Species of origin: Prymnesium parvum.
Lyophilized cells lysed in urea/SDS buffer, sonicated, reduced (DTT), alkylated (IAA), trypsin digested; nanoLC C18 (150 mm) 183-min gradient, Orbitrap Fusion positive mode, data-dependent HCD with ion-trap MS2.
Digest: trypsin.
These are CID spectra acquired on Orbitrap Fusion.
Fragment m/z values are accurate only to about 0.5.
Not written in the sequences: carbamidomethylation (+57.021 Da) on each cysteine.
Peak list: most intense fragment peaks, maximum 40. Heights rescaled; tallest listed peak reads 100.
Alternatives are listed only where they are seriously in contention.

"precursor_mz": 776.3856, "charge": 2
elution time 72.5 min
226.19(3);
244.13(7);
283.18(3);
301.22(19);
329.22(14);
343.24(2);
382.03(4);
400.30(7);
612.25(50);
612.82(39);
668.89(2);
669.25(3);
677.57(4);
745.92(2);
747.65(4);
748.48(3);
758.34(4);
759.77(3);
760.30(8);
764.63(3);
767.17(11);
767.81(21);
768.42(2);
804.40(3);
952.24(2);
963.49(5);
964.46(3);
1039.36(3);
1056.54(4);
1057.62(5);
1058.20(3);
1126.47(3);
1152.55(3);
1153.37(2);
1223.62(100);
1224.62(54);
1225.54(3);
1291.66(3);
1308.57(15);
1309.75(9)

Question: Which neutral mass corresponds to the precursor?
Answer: It is 1550.757 Da, since (m/z − 1.00728) × 2 gives that value.

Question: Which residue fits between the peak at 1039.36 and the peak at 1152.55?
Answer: The two peaks differ by 113.19; this matches leucine or isoleucine (L/I), residue mass 113.08.

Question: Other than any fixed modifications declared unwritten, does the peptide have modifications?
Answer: Reportable modification: yes; oxidation on M9.

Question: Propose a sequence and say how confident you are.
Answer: {"ASGIPYSEM[+15.9949]SIGVPK": "confident, 99%"}

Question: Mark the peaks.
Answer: [(226.19, "y2-H2O"), (244.13, "y2"), (301.22, "a4"), (329.22, "b4"), (343.24, "y3"), (400.30, "y4"), (612.25, "y11 2+"), (668.89, "y12 2+"), (767.17, "p-H2O 2+"), (963.49, "y9"), (964.46, "y9 iso1"), (1039.36, "b10"), (1126.47, "y10"), (1152.55, "b11"), (1153.37, "b11 iso1"), (1223.62, "y11"), (1224.62, "y11 iso1"), (1291.66, "b13-NH3"), (1308.57, "b13"), (1309.75, "b13 iso1")]

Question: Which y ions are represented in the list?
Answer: y2, y3, y4, y9, y10, y11 and y12.

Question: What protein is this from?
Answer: NAD(P) transhydrogenase, mitochondrial (AB1Y20_018514, A0AB34JNV4), residues 23 to 37.